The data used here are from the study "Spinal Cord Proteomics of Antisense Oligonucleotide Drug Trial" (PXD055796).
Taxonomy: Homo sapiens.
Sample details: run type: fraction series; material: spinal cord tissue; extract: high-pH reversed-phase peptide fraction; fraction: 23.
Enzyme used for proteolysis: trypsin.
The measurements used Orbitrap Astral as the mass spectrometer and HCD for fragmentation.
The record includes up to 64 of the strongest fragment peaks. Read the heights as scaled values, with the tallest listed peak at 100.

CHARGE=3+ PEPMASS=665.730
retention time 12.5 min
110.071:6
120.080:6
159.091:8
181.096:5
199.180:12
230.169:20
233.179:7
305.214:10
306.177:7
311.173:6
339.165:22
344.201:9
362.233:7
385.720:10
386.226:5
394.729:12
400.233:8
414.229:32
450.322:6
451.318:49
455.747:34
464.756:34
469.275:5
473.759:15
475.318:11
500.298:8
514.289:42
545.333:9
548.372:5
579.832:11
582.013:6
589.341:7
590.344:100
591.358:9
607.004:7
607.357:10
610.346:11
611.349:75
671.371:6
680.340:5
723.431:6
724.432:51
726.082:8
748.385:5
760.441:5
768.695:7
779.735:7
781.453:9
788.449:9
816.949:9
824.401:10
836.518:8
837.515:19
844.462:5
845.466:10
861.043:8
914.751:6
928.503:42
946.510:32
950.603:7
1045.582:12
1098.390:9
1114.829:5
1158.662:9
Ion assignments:
whole tag 305.214
y2 2+ 306.177
b1 362.233
y1 451.318
b2 475.318
b3 590.344
y2 611.349
y3 724.432
b5 788.449
y4 837.515
b6 845.466
b7-H2O 928.503
b7 946.510
y5 950.603
b8 1045.582
b9 1158.662
Peptide: (+304.21)-GLDPTGTVILLC(+57.02)K(+304.21)
Conf.: 0.99
Mods: a TMTpro tag on the N-terminus, carbamidomethylation on C12 and a TMTpro tag on K13
Calculated monoisotopic mass: 1994.1731 Da
Backbone bonds with an ion: 11 of 12
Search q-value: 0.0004